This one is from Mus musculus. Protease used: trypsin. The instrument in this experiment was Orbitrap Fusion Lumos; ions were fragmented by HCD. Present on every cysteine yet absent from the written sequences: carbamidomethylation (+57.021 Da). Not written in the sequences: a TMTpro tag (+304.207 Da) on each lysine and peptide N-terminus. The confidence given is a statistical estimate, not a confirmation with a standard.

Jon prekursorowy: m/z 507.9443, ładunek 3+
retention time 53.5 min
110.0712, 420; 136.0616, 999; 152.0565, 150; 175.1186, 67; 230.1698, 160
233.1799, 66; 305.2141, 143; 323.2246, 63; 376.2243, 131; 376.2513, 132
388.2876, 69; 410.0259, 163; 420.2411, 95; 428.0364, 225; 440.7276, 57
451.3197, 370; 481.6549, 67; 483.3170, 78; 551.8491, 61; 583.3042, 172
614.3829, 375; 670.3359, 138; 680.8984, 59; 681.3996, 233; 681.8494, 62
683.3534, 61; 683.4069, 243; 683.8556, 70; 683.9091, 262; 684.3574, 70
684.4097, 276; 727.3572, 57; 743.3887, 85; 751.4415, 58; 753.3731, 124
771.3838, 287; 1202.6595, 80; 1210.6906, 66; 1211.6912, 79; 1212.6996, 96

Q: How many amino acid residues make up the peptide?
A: Peptide length = 7 residues.

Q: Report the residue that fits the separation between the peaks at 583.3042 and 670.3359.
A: Here the gap is 87.0317, a match for serine (S) with its residue mass of 87.0320.

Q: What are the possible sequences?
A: YDSTHYK
Estimated confidence: 99%

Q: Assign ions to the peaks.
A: 110.0712 immonium H; 305.2141 whole tag; 376.2243 y3^2+; 451.3197 y1; 583.3042 b2; 614.3829 y2; 670.3359 b3; 743.3887 a4; 751.4415 y3; 753.3731 b4-18; 771.3838 b4